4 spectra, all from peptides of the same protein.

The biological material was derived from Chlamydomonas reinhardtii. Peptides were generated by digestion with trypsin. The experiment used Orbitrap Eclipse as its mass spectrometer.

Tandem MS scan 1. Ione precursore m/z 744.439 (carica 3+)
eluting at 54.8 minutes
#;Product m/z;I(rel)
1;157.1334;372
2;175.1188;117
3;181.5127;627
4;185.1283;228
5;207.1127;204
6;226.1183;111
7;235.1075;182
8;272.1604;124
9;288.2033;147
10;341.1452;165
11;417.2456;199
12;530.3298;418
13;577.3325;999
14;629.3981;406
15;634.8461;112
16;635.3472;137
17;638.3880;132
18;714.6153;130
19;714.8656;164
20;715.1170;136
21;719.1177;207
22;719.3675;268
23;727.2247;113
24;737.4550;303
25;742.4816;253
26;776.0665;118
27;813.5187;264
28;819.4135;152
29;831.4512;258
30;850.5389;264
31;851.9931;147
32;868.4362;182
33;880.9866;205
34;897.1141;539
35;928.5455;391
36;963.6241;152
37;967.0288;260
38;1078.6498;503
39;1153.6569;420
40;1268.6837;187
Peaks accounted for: y1 = 175.1188, y2 = 288.2033, y3 = 417.2456, y4 = 530.3298, y5 = 629.3981, y6 = 742.4816, y7 = 813.5187, y8 = 928.5455, y10 = 1153.6569, y10++ = 577.3325, y11 = 1268.6837, y11++ = 634.8461, b6 = 638.3880, b7 = 737.4550, b8 = 850.5389, b9 = 963.6241, b10 = 1078.6498, internal AL-CO = 157.1334, internal AL = 185.1283, internal PQ = 226.1183, internal DPQ = 341.1452, y11++ M+1 = 635.3472
Top hit: IKAEPVVLLDPQDALVLELR (confident)

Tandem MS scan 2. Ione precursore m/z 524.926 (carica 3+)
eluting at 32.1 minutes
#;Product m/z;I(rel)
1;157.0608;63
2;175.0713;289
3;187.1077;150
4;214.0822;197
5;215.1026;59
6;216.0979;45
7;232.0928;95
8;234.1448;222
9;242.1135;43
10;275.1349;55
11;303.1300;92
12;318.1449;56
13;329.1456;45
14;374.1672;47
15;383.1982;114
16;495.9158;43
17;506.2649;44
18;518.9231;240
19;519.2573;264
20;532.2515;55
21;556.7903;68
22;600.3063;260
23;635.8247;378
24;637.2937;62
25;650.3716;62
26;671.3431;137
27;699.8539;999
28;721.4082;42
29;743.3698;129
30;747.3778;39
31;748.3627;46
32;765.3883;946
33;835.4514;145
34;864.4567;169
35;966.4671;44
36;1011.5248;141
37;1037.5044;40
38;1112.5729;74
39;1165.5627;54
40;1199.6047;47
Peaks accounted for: y2 = 234.1448, y6 = 765.3883, y6++ = 383.1982, y7 = 864.4567, y8 = 1011.5248, y8++ = 506.2649, y9 = 1112.5729, y9++ = 556.7903, y10 = 1199.6047, y10++ = 600.3063, y11++ = 635.8247, y12++ = 671.3431, y13++ = 699.8539, y14++ = 743.3698, y14+++ = 495.9158, b2 = 175.0713, b3 = 232.0928, b4 = 303.1300, b5 = 374.1672, y6-H2O = 747.3778, y6-NH3 = 748.3627, b2-H2O = 157.0608, b3-H2O = 214.0822, a4 = 275.1349, p-H2O+++ = 518.9231, internal SGA = 216.0979, internal PYRD = 532.2515, p-H2O+++ M+1 = 519.2573
Top hit: SSGAASTFVPYRDSK (confident)

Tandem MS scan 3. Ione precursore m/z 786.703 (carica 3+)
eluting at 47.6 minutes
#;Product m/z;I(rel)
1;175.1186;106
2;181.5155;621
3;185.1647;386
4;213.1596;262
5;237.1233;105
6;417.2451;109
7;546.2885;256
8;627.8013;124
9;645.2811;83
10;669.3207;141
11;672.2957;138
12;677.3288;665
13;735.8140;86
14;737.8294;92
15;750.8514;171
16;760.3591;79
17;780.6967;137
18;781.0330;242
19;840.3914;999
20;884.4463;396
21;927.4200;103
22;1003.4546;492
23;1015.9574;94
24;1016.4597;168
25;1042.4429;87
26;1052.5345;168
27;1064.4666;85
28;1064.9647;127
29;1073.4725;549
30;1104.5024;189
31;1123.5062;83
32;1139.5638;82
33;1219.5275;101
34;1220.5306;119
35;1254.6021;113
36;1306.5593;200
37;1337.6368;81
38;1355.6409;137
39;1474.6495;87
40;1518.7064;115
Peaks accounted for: y1 = 175.1186, y3 = 417.2451, y4 = 546.2885, y5 = 677.3288, y6 = 840.3914, y7 = 1003.4546, y8 = 1104.5024, y9 = 1219.5275, y10 = 1306.5593, y12 = 1474.6495, y12++ = 737.8294, y17++ = 1015.9574, y18++ = 1073.4725, b2 = 213.1596, b8 = 884.4463, b10 = 1052.5345, b11 = 1139.5638, b12 = 1254.6021, b12++ = 627.8013, b13 = 1355.6409, b14 = 1518.7064, y18-H2O++ = 1064.4666, y18-NH3++ = 1064.9647, b13-H2O = 1337.6368, b13-H2O++ = 669.3207, b14-H2O++ = 750.8514, a2 = 185.1647, p-H2O+++ = 780.6967, p-NH3+++ = 781.0330, y17++ M+1 = 1016.4597, y9 M+1 = 1220.5306
Top hit: LVDGERVDPASDTYYMEIER (confident)

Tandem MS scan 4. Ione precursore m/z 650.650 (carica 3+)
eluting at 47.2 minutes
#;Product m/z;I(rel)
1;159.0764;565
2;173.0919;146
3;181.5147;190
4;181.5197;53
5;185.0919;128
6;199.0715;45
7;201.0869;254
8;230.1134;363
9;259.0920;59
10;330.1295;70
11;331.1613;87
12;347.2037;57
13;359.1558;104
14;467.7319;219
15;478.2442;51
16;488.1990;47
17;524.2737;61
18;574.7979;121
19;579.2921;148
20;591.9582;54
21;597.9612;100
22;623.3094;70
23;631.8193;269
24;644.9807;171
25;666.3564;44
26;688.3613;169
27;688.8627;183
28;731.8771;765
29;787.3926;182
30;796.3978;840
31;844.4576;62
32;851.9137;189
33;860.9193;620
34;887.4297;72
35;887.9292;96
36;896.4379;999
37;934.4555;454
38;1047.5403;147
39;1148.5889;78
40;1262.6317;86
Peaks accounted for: y3 = 347.2037, y4 = 478.2442, y5 = 579.2921, y8 = 934.4555, y8++ = 467.7319, y9 = 1047.5403, y9++ = 524.2737, y10 = 1148.5889, y10++ = 574.7979, y11 = 1262.6317, y11++ = 631.8193, y12++ = 688.3613, y13++ = 731.8771, y14++ = 796.3978, y15++ = 860.9193, y16++ = 896.4379, y16+++ = 597.9612, b2 = 159.0764, b3 = 230.1134, b4 = 359.1558, b5 = 488.1990, y11-NH3++ = 623.3094, y14-H2O++ = 787.3926, y15-H2O++ = 851.9137, y16-H2O++ = 887.4297, y16-NH3++ = 887.9292, a4 = 331.1613, p-NH3+++ = 644.9807, internal AT = 173.0919, internal AE = 201.0869, internal EE = 259.0920, internal AEE = 330.1295, y12++ M+1 = 688.8627
Top hit: SAAEESLNTLHFATMATR (confident)

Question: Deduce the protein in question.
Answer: Kinesin motor domain-containing protein (CHLRE_10g424300v5, A0A2K3D9E0).

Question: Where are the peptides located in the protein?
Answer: SSGAASTFVPYRDSK (370-384), SAAEESLNTLHFATMATR (410-427), IKAEPVVLLDPQDALVLELR (428-447), LVDGERVDPASDTYYMEIER (855-874).

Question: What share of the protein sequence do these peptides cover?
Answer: The sequence coverage is 73 of 1127 residues, equal to 6%.